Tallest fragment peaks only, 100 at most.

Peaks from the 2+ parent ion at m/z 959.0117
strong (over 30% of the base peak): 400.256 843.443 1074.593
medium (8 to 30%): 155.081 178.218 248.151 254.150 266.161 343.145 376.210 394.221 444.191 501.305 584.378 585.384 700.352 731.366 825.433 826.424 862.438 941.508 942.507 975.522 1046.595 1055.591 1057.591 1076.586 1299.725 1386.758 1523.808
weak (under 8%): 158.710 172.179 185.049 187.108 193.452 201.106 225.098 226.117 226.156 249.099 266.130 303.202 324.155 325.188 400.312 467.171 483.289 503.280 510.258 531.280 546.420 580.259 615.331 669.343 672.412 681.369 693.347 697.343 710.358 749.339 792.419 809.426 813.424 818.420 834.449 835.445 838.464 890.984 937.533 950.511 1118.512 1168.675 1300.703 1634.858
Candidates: {"HKQHSMILVPMNTPGVK": "99%"}
Modifications: none
Formula: C84H141N25O22S2
Mass error: -1.9 ppm
Explained intensity: 64%
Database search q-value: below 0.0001
Source protein: Acyl-CoA dehydrogenase family member 11 (ACAD11, Q709F0)
Protein positions: 564-580
Peak labels: internal PG at 155.08, internal HS at 225.10, b2-H2O at 248.15, internal PGV at 254.15, b2 at 266.16, y3 at 303.20, internal PMN at 343.15, b3-H2O at 376.21, b3 at 394.22, y4 at 400.26, internal PMNT at 444.19, y5-H2O at 483.29, y5 at 501.31, b4 at 531.28, b12-NH3 2+ at 700.35, y8-H2O at 825.43, y8 at 843.44, b7 at 862.44, y9 at 942.51, prec-NH3 2+ at 950.51, b8 at 975.52, a9 at 1046.60, y10 at 1055.59, b9 at 1074.59, y11 at 1168.68, y12 at 1299.73, y13 at 1386.76, y14 at 1523.81, y15-NH3 at 1634.86

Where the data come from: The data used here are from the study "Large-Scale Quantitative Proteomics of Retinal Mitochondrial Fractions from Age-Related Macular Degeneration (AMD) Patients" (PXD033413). The biological material was derived from Homo sapiens. Conditions of this sample: material: retinal pigment epithelium, organelle-enriched fraction; clinical group: early AMD (Minnesota Grading System stage 2). For digestion, trypsin was used. MS/MS acquired on Orbitrap Fusion Lumos.